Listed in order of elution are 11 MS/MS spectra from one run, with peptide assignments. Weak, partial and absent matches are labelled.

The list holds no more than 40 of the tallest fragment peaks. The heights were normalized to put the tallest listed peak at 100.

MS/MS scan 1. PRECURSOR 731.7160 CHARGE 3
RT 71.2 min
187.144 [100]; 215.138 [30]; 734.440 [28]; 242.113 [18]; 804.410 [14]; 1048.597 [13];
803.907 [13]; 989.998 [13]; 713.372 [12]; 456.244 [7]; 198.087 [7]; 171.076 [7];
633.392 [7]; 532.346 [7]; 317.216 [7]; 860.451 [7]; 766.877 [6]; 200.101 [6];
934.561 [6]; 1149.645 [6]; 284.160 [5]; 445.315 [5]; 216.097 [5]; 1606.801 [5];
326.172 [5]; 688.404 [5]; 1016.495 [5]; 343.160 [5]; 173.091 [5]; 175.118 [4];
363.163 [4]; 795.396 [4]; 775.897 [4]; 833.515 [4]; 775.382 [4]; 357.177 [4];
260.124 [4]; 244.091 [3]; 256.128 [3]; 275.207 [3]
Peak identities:
- y2 +KK, 275.207
- y4 +GL, 445.315
- y5 +S, 532.346
- y6 +T, 633.392
- y7 +T, 734.440
- y8 +V, 833.515
- y9 +T, 934.561
- y10 +N, 1048.597
- y11 +T, 1149.645
- y15++, 775.382
- y16 +G, 1606.801
- y16++, 803.907
- y17++ +L, 860.451
- y20++ +STA, 989.998
- b2 +TI, 215.138
- y15-NH3++, 766.877
- y16-NH3++, 795.396
- b3-H2O, 284.160
- b5-H2O, 456.244
- a2, 187.144
- internal TA, 173.091
- internal NT-H2O, 198.087
- internal NT, 216.097
- internal STA-H2O, 242.113
- internal STA, 260.124
- internal LGN[Deamidated]G, 343.160
- internal ALGN[Deamidated], 357.177
- y16++ iso1, 804.410
Peptide: TISTALGN[Deamidated]GNNTNTVTTSGLKK [75%]; else TISTALGNGN[Deamidated]NTNTVTTSGLKK [10%]; else TISTALGNGNN[Deamidated]TNTVTTSGLKK [10%]
Same sequence; the site is what is uncertain.

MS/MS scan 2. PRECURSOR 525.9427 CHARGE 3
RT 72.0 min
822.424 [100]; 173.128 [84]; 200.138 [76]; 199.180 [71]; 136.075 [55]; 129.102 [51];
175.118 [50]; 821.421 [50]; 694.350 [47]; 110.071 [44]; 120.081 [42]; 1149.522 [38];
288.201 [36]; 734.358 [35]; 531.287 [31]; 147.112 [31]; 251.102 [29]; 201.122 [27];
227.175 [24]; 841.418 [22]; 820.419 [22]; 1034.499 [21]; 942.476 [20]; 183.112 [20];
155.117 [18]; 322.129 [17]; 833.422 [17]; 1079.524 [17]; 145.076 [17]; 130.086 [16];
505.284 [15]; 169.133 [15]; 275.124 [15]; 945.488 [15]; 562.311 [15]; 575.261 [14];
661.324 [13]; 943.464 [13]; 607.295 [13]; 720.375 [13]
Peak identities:
- y1 +R, 175.118
- y3 +W[Oxidation]K, 505.284
- y5 +ND, 734.358
- y6 +V, 833.422
- y8 +SN, 1034.499
- y9 +D, 1149.522
- y9++, 575.261
- b2 +IL, 227.175
- a2, 199.180
Peptide: ILTVDSNVNDW[Oxidation]KR [75%]; else something unlisted [25%]

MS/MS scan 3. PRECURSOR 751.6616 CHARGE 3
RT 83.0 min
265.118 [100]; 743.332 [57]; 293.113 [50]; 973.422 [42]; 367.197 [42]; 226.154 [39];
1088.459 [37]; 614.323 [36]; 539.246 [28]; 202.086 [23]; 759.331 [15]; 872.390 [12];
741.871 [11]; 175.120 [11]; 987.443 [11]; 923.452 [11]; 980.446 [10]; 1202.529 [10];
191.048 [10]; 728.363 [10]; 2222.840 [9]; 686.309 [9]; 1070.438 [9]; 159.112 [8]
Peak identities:
- y3 +GYK, 367.197
- y5 +GD, 539.246
- y6 +F, 686.309
- y7 +G, 743.332
- y8 +E, 872.390
- y9 +T, 973.422
- y10 +D, 1088.459
- y18++, 980.446
- b2 +YE, 293.113
- y10-H2O, 1070.438
- b9-CH4SO, 987.443
- a2, 265.118
- internal PK, 226.154
Peptide: YEPKPDSSM[Oxidation]LDTEGFGDGYK picked at isotope +1 [90%]
Theoretical neutral mass: 2250.9627 Da

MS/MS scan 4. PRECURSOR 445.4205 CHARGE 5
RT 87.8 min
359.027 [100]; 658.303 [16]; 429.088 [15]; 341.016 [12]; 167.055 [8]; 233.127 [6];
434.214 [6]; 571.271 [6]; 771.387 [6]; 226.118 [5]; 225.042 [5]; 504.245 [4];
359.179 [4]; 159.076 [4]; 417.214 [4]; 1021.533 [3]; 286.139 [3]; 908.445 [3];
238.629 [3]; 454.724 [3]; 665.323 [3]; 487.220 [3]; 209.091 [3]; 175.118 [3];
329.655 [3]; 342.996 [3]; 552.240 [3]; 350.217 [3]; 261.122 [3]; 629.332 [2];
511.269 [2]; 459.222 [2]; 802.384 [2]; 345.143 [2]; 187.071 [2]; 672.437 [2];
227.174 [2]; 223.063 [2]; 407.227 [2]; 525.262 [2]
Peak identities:
- y1 +R, 175.118
- y3 +GW[Oxidation], 434.214
- y4 +H, 571.271
- y4++, 286.139
- y5 +S, 658.303
- y5++, 329.655
- y6 +I, 771.387
- y7 +H, 908.445
- y7++, 454.724
- y8 +I, 1021.533
- y8++, 511.269
- y10++ +HV, 629.332
- b4, 504.245
- b9++, 552.240
- y2-H2O, 359.179
- b2-H2O, 226.118
- b4-NH3, 487.220
- internal HVI, 350.217
Peptide: DKPYFDAEHVIHISHGW[Oxidation]R [75%]; else something unlisted [25%]

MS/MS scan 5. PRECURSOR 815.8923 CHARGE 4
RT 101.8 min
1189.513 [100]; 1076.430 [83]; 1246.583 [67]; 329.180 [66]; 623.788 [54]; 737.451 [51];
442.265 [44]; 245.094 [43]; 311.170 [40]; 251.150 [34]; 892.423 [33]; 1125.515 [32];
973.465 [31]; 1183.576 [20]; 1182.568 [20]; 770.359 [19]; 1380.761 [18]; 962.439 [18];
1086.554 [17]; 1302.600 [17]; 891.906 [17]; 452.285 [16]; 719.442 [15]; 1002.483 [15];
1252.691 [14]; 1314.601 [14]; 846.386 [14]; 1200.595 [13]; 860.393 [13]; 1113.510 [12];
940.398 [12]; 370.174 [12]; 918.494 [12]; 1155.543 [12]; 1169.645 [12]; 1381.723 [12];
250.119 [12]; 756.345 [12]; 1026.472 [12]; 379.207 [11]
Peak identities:
- y6, 770.359
- y9 +GAQ, 1026.472
- y10 +S, 1113.510
- y12 +SN, 1314.601
- y17++, 891.906
- b7, 860.393
- b8 +I, 973.465
- b9 +L, 1086.554
- b10 +N, 1200.595
- b10-H2O, 1182.568
- b10-NH3, 1183.576
Peptide: VNDLRDM[Oxidation]ILNYNPSQGVSNSGAQDEEIHK picked at isotope +1 [85%]; else something unlisted [15%]
Theoretical neutral mass: 3258.5211 Da

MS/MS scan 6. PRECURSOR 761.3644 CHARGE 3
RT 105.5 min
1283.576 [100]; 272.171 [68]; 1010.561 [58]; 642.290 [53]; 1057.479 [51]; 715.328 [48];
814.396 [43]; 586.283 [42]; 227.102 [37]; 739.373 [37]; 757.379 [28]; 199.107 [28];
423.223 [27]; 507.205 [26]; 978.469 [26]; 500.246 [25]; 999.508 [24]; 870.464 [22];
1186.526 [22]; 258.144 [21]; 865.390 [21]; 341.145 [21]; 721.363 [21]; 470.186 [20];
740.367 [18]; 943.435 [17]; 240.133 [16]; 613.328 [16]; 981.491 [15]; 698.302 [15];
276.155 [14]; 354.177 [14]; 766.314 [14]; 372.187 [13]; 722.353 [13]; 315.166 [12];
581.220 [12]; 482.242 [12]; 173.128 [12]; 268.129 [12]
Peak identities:
- y2 +EK, 276.155
- y3 +F, 423.223
- y4 +Y, 586.283
- y5 +E, 715.328
- y6 +V, 814.396
- y7 +E, 943.435
- y8 +N, 1057.479
- y9 +E, 1186.526
- y10 +P, 1283.576
- y10++, 642.290
- b2 +EK[GG], 372.187
- b3 +Q, 500.246
- b4 +I, 613.328
- b6 +GS, 757.379
- b7 +I, 870.464
- b8 +E, 999.508
- y2-H2O, 258.144
- y5-NH3, 698.302
- b2-H2O, 354.177
- b6-H2O, 739.373
- b8-H2O, 981.491
- internal EP-CO, 199.107
- internal EP, 227.102
- internal PEN, 341.145
- internal EPEN, 470.186
Peptide: EK[GG]QIGSIEPENEVEYFEK [85%]; else something unlisted [15%]
Theoretical neutral mass: 2281.0750 Da

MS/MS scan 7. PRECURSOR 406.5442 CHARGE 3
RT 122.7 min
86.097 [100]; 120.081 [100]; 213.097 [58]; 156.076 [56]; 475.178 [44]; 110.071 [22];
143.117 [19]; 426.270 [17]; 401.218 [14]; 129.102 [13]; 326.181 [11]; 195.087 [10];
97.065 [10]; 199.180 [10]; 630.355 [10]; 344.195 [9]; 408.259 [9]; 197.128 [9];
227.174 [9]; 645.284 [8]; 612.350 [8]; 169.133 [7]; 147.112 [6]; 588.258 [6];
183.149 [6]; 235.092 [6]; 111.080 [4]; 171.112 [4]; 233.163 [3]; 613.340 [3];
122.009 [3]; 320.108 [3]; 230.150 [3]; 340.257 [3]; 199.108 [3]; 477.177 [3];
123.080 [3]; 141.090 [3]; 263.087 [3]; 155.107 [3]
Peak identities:
- y1 +H, 156.076
- y2 +G, 213.097
- y3 +L, 326.181
- y4 +C[Methylthio], 475.178
- y5 +I, 588.258
- y6 +G, 645.284
- b2 +KT, 230.150
- b4 +PV, 426.270
- b6 +FG, 630.355
- y2-H2O, 195.087
- b4-H2O, 408.259
- b6-H2O, 612.350
- internal GI-CO, 143.117
- internal PV-CO, 169.133
- internal GI, 171.112
- internal PV, 197.128
- internal TP, 199.108
- internal IC[Methylthio]-CO, 235.092
- internal IC[Methylthio], 263.087
- internal GIC[Methylthio], 320.108
- internal PVF, 344.195
- internal PVFG, 401.218
- imm(L/I), 86.097
- imm(H), 110.071
- imm(F), 120.081
Peptide: KTPVFGIC[Methylthio]LGH [99%]
Theoretical neutral mass: 1216.6097 Da

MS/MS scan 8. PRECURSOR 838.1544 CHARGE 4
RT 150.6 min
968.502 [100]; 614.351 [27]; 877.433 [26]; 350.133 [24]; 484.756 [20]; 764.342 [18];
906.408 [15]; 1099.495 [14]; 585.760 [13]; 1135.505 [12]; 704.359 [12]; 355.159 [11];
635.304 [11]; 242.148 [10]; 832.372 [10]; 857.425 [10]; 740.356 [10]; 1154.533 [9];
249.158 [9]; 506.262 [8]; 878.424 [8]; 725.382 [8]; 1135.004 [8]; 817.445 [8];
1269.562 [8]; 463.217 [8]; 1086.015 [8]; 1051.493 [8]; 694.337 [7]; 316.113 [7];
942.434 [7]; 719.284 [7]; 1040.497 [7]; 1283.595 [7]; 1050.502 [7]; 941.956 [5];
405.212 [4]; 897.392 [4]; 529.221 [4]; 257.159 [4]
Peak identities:
- y5, 614.351
- y8 +PEQ, 968.502
- y8++, 484.756
- b5, 740.356
- b8 +TEE, 1099.495
- b9++ +A, 585.760
- b10 +I, 1283.595
- b15++, 906.408
- b16++ +A, 941.956
- b20++, 1135.004
- y2-H2O, 257.159
- y6-NH3, 725.382
- b15-H3PO4++, 857.425
- b19-H3PO4++, 1050.502
- b20-H3PO4++, 1086.015
- internal AED, 316.113
- internal PEQ, 355.159
- internal PEQPLE, 694.337
- b20++ iso1, 1135.505
Peptide: RRFS[Phospho]ITEEAIADNLDAAEDAIPEQPLEQK [75%]; else RRFSIT[Phospho]EEAIADNLDAAEDAIPEQPLEQK [10%]; else something unlisted [15%]
Same sequence; the site is what is uncertain.

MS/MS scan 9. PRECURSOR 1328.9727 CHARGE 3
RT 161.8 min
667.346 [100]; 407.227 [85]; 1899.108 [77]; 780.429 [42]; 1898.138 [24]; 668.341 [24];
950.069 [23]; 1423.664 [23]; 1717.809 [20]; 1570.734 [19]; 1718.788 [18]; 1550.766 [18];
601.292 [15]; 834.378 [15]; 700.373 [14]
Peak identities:
- y3 +PYK, 407.227
- y5 +PY, 667.346
- y6 +I, 780.429
- y12, 1423.664
- y13 +F, 1570.734
- y14 +F, 1717.809
- b14, 1550.766
Peptide: SLGM[Oxidation]IQSINNIEAYPVTGYTVFFN[Deamidated]GEQVDIPYPYK [55%]; else something unlisted [45%]

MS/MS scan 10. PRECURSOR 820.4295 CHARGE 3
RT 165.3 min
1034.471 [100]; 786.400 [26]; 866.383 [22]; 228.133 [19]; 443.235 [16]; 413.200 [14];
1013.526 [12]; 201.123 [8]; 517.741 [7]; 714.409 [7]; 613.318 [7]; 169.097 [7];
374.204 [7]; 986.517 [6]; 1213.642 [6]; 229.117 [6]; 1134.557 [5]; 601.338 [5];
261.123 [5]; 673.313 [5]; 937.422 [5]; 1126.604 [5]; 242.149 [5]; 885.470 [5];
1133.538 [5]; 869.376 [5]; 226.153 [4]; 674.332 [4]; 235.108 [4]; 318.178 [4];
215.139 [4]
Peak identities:
- y3 +GNK, 318.178
- y8, 866.383
- y9 +A, 937.422
- y10 +P, 1034.471
- y10++, 517.741
- y11 +V, 1133.538
- b2 +LS, 201.123
- b6, 613.318
- b9 +PYI, 986.517
- b11 +VQ, 1213.642
- internal PA, 169.097
- internal VQ, 228.133
- internal VE, 229.117
- internal QL, 242.149
- internal PY, 261.123
- internal PYI, 374.204
- internal PSVE, 413.200
- internal PSVEPY, 673.313
Peptide: LSPSVEPYIVQLVPAIC[Methylthio]TNAGNK [90%]
Theoretical neutral mass: 2458.2600 Da

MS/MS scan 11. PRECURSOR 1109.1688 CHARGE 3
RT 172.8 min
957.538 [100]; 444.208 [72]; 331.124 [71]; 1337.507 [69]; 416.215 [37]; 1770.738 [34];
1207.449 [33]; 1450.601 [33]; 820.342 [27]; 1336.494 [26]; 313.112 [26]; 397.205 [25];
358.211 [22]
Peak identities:
- y6, 820.342
- y9 +EEE, 1207.449
- y10 +E, 1336.494
- y14, 1770.738
- b3 +DTN, 331.124
- b4 +I, 444.208
- b3-H2O, 313.112
- a4, 416.215
- internal PFL, 358.211
- y10 iso1, 1337.507
Peptide: DTNIFIDDPFLYVGTYLEEEEEEEEER picked at isotope +2 [60%]; else something unlisted [40%]

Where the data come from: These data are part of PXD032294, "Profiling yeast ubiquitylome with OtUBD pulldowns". Sample organism: Saccharomyces cerevisiae. Conditions of this sample: material: whole cell lysate, affinity pulldown eluate; medium: YPD; time: mid-exponential phase. The peptides result from digestion with trypsin. The experiment used Q Exactive as its mass spectrometer.